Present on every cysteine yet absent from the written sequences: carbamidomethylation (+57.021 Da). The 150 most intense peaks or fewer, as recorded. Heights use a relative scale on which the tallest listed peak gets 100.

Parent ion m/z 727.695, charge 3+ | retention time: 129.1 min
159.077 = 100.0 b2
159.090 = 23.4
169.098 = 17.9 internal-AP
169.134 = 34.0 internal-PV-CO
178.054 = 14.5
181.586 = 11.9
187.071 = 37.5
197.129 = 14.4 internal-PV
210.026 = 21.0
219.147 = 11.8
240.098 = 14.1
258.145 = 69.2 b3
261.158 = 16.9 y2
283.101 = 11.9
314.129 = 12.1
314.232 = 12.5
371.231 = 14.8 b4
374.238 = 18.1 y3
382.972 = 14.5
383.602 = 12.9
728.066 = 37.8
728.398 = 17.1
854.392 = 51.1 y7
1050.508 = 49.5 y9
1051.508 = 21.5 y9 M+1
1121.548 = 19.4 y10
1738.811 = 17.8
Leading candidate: SAVIFENGIEAPVSDDYLNK
Probability: 0.90
Modifications: none; Elemental formula: C97H149N23O34; Theoretical neutral mass: 2180.0637 Da; Matched intensity: 61%; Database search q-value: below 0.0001; Taxon: Leishmania tarentolae; Residues whose order the peaks leave open: S1-A2, F5-E10, P12-V13, S14-Y17, N19-K20

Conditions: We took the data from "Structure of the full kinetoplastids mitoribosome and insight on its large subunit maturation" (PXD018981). Species listed for the study: Leishmania tarentolae and Trypanosoma cruzi cruzi. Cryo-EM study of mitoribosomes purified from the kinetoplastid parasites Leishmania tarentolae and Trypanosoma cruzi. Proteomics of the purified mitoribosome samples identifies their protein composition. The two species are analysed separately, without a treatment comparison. Proteolysis was carried out with trypsin. Which instrument? Q Exactive.